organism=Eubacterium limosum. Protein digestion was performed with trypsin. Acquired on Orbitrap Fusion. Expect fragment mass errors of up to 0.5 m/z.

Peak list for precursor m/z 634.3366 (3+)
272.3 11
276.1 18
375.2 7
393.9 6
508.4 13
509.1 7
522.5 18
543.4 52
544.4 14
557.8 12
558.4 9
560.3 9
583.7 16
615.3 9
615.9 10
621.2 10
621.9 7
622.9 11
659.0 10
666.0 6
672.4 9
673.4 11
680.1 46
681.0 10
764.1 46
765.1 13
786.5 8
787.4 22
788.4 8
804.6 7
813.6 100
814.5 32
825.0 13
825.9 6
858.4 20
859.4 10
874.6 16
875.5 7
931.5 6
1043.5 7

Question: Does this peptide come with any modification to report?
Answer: The answer is no.

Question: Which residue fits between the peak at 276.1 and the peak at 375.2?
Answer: The separation is 99.1, consistent with valine (V) at residue mass 99.1.

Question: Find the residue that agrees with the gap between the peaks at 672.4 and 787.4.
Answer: With a residue mass of 115.0, aspartate (D) matches the gap of 115.0.

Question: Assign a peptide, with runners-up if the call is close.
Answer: FQVFLSHALADEPLASR
Conf.: firm, 99%

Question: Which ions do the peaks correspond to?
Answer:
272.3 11 y5^2
276.1 18 b2
375.2 7 b3
393.9 6 y11^3
508.4 13 none
509.1 7 none
522.5 18 b9^2
543.4 52 y5
544.4 14 y5 13C
557.8 12 b10^2
558.4 9 none
560.3 9 none
583.7 16 none
615.3 9 b11^2
615.9 10 none
621.2 10 none
621.9 7 none
622.9 11 none
659.0 10 none
666.0 6 none
672.4 9 y6
673.4 11 none
680.1 46 b12^2
681.0 10 none
764.1 46 y14^2
765.1 13 none
786.5 8 none
787.4 22 y7
788.4 8 y7 13C
804.6 7 y15-H2O^2
813.6 100 y15^2
814.5 32 none
825.0 13 none
825.9 6 none
858.4 20 y8
859.4 10 none
874.6 16 none
875.5 7 none
931.5 6 none
1043.5 7 b9

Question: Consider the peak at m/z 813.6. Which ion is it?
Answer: The ion y15^2 gives the peak at m/z 813.6; it corresponds to the last 15 residues (VFLSHALADEPLASR), charge 2+.

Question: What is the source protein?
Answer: Toll/interleukin-1 receptor domain-containing protein (B2M23_09290, A0AAC9W2I4), residues 64 to 80.